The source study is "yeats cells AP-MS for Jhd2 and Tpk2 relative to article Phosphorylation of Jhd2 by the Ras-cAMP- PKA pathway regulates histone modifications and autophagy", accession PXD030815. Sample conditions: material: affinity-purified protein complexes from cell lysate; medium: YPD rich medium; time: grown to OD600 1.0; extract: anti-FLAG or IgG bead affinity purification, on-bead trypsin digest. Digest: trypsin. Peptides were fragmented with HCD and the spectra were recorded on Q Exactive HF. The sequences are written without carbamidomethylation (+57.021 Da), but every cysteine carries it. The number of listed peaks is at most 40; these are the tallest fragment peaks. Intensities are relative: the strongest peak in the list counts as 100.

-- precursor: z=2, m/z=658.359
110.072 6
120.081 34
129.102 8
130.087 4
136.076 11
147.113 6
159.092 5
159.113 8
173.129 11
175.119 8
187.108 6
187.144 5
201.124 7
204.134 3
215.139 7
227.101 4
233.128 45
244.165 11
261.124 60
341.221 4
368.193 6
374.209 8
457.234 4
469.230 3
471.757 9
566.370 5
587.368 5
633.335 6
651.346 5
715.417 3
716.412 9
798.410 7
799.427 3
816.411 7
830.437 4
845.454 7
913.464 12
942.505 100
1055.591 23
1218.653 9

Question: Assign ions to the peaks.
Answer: 175.12 is y1 +R | 587.37 is y4 +ILW | 716.41 is y5 +E | 845.45 is y6 +E | 942.51 is y7 +P | 471.76 is y7++ | 1055.59 is y8 +L | 1218.65 is y9 +Y | 261.12 is b2 +PY | 374.21 is b3 +L | 233.13 is a2 | 227.10 is int(PE) | 469.23 is int(LPEE) | 136.08 is imm(Y) | 159.09 is imm(W)

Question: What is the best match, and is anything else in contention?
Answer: PYLPEEILWR
Assignment confidence: secure, 99%